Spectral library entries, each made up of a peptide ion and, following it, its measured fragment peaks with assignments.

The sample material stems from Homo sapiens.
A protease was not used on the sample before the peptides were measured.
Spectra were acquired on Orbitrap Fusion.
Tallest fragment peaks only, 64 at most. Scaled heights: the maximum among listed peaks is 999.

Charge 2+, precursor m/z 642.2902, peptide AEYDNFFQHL
102.055	244	immonium E
110.071	257	immonium H
120.081	108	immonium F
136.076	999	immonium Y
155.082	262	?
173.092	867	a2
173.443	42	?
187.108	49	?
201.087	528	b2
221.103	71	?
223.156	51	?
230.077	139	internal DN
233.093	74	?
234.124	65	internal NF-CO
247.108	114	?
248.114	55	?
249.098	163	?
251.103	112	internal YD-CO
251.151	135	y2-H2O
262.119	70	internal NF
265.118	86	?
269.161	966	y2
275.103	59	?
276.135	43	internal FQ
279.098	165	internal YD
377.146	172	internal DNF
379.209	192	y3-H2O
380.193	335	y3-NH3
390.130	46	?
393.141	163	internal YDN
397.220	144	y3
409.187	70	internal NFF
413.194	144	internal FQH
415.218	53	?
479.190	56	?
495.188	43	?
509.252	75	?
512.214	83	?
524.216	63	internal DNFF
540.209	73	internal YDNF
544.288	350	y4
560.260	58	internal FFQH
646.310	41	?
651.242	74	?
674.302	78	?
687.276	45	?
691.357	237	y5
761.339	62	?
771.347	59	?
772.304	54	?
788.373	120	y6-NH3
789.328	93	?
805.400	334	y6
831.438	86	?
902.413	51	y7-H2O
903.401	175	y7-NH3
907.369	44	?
920.427	450	y7
924.403	72	?
931.399	87	?
952.396	117	?
1065.485	44	y8-H2O
1066.470	62	y8-NH3
1083.490	330	y8
Confidence: 99%

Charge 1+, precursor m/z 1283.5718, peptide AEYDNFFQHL
141.066	70	?
141.438	35	?
146.346	42	?
146.518	41	?
146.525	42	?
146.539	87	?
146.546	205	?
146.562	184	?
146.569	119	?
150.233	44	?
170.927	48	?
173.093	58	a2
173.442	363	?
174.006	47	?
181.097	66	?
197.104	49	?
201.087	99	b2
202.634	49	?
219.011	43	?
221.103	130	?
223.155	84	?
230.077	163	?
234.125	91	?
248.114	91	?
249.098	460	?
251.151	310	y2-H2O
262.118	81	?
267.109	180	?
269.161	999	y2
279.098	114	?
303.134	284	?
313.743	76	?
313.766	67	?
364.151	104	b3
377.145	226	internal DNF
379.209	289	y3-H2O
380.193	495	?
393.141	431	internal YDN
409.191	63	internal NFF
413.193	205	internal FQH
417.709	90	?
466.198	92	?
467.452	90	?
504.327	97	?
520.085	71	?
544.289	102	y4
547.284	90	?
548.200	143	?
557.197	72	?
560.202	97	?
576.195	282	b5-NH3
581.221	80	?
593.225	132	b5
626.544	78	?
651.239	81	?
695.268	349	?
709.293	92	?
711.184	79	?
723.264	175	b6-NH3
740.289	593	b6
842.337	132	?
869.345	95	b7-H2O
870.325	96	b7-NH3
871.611	102	?
Confidence: 99%